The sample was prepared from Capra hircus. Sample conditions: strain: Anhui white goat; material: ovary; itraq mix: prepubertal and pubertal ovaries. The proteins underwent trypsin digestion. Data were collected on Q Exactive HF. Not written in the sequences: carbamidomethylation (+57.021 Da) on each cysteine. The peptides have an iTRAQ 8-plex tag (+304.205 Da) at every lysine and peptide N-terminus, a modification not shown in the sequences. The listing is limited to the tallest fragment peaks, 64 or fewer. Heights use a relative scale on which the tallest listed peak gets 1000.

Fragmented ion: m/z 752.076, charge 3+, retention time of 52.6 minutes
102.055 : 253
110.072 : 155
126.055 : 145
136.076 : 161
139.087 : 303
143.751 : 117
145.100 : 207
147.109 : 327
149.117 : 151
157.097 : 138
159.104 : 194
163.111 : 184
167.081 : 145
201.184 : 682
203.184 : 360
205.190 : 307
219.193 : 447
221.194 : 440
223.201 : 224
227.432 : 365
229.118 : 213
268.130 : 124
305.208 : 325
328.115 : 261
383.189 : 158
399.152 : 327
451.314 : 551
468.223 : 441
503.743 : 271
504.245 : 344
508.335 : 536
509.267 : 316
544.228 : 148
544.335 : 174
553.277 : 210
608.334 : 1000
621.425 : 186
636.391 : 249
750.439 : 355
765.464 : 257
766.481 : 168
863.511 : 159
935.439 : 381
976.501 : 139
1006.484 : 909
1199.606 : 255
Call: GM(+15.99)VPDDAVEALAGSLGK (secure)
Mods: oxidation on M2
Chemical formula: C83[13C]14H164N24[15N]2O32S
Calculated mass: 2253.2136 Da
Bonds covered: 8 of 16
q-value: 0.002
Observed mass: 2253.206 Da
Order not fixed by the main ion series: G1-M2, P4-D6, V8-A12, G13-S14
Fragment matches:
451.31  y1
508.34  y2
621.43  y3
765.46  y5
509.27  b2
608.33  b3
935.44  b6
1006.48  b7
544.34  b3-CH4SO
399.15  internal PDDA
102.06  E immonium
305.21  tag ion